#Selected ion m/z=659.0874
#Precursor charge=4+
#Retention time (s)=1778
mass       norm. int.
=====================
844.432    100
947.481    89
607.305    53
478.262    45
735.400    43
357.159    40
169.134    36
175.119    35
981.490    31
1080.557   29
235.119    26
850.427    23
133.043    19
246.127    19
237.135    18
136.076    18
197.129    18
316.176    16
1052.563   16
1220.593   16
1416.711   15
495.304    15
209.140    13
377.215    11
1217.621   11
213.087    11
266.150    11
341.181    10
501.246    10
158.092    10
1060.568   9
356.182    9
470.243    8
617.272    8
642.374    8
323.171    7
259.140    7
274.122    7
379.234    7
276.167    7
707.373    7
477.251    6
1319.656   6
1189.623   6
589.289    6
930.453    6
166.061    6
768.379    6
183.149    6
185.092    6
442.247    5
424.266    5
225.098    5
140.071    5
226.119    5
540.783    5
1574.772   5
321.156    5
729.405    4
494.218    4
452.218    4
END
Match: [+57.0215]-RPIAFSDHVHPVC[+57.0215]LPDKETTTR [likely, 75%]
Neutral mass: 2632.320 Da
Interpreted peaks:
175.119,y1
276.167,y2
377.215,y3
478.262,y4
607.305,y5
735.400,y6
850.427,y7
947.481,y8
1060.568,y9
1220.593,y10
1319.656,y11
1416.711,y12
424.266,b3
495.304,b4
642.374,b5
729.405,b6
844.432,b7
981.490,b8
1080.557,b9
540.783,b9²⁺
1217.621,b10
707.373,b12²⁺
158.092,y1-NH3
259.140,y2-NH3
589.289,y5-H2O
930.453,y8-NH3
768.379,y13-H2O²⁺
1052.563,a9
1189.623,a10
169.134,internal PV-CO
185.092,internal PD-CO
197.129,internal PV
209.140,internal HV-CO
213.087,internal PD
235.119,internal HP
237.135,internal HV
246.127,internal C[+57.0215]L-CO
274.122,internal C[+57.0215]L
341.181,internal PDK
357.159,internal PVC[+57.0215]
470.243,internal PVC[+57.0215]L
494.218,internal HPVC[+57.0215]
133.043,imm. C(cam)

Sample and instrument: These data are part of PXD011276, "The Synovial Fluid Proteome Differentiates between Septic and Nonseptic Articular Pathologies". Derived from Equus caballus. Conditions of this sample: material: synovial fluid; health: osteochondrosis; extract: ProteoMiner low-abundance protein enrichment, on-bead tryptic digest. The protease here was trypsin. The experiment used Q Exactive as its mass spectrometer.